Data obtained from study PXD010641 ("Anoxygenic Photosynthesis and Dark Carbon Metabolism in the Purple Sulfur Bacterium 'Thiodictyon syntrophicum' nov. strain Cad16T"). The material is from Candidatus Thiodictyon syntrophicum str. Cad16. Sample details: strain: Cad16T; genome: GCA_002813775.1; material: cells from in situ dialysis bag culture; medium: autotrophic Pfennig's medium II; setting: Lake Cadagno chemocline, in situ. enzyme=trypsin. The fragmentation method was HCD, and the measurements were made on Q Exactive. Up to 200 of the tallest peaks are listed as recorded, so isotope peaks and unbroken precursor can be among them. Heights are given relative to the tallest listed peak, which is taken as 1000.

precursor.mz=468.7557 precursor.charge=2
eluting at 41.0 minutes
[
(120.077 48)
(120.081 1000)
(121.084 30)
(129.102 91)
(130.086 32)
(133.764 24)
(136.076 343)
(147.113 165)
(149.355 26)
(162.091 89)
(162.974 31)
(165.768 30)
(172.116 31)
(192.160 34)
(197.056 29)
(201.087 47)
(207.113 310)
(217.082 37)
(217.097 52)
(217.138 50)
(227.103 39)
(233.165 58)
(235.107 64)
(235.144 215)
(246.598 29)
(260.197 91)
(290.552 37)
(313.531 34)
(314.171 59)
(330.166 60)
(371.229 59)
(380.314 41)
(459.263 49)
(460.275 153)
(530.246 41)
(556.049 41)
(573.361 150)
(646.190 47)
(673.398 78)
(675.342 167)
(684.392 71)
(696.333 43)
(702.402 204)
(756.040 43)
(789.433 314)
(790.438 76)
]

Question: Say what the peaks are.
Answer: 147.11 is y1 +K | 260.20 is y2 +I | 460.28 is y4 +AE | 573.36 is y5 +I | 702.40 is y6 +E | 789.43 is y7 +S | 235.11 is b2 +FS | 129.10 is y1-H2O | 130.09 is y1-NH3 | 371.23 is y3-H2O | 684.39 is y6-H2O | 217.10 is b2-H2O | 207.11 is a2 | 201.09 is AE internal | 217.08 is SE internal | 314.17 is EIA internal | 330.17 is SEI internal | 120.08 is Imm-F | 121.08 is Imm-F isotope | 790.44 is y7 isotope

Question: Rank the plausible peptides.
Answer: FSEIAEIK - confident, 99%

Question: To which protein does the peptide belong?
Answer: Uncharacterized protein (THSYN_14540, A0A2K8UAF3), residues 33 to 40.

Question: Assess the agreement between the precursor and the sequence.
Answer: From the calculated m/z, 468.7555, an error of +0.5 ppm follows.